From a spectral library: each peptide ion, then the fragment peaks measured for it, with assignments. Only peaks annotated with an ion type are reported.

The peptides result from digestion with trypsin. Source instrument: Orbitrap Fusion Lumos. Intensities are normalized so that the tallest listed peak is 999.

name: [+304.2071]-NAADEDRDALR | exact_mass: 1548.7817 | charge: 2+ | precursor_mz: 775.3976
peak,mass/charge,I(rel),assignment
1,175.119,487,y1
2,288.204,95,y2
3,359.239,999,y3
4,419.256,302,b1
5,474.266,315,y4
6,490.292,188,b2
7,561.328,188,b3
8,612.357,157,y5-18
9,630.368,479,y5
10,676.357,699,b4
11,766.391,325,p-18^2
12,805.399,150,b5
13,856.425,226,y7-18
14,874.435,213,y7
15,920.428,367,b6
16,1191.559,307,b8
17,1192.557,439,b8 iso1
$$$$
How sure: very high

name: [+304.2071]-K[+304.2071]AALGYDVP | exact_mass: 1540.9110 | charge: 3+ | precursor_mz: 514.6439
peak,mass/charge,I(rel),assignment
1,116.070,478,y1
2,136.076,92,imm Y
3,215.139,21,y2
4,221.092,22,int. GY
5,279.097,38,int. YD
6,305.213,50,tag ion
7,336.119,31,int. GYD
8,369.261,70,b1^2
9,404.780,106,b2^2
10,440.298,375,b3^2
11,496.840,242,b4^2
12,525.351,442,b5^2
13,606.884,84,b6^2
14,664.396,999,b7^2
15,713.930,29,b8^2
16,879.595,14,b3
$$$$
How sure: very high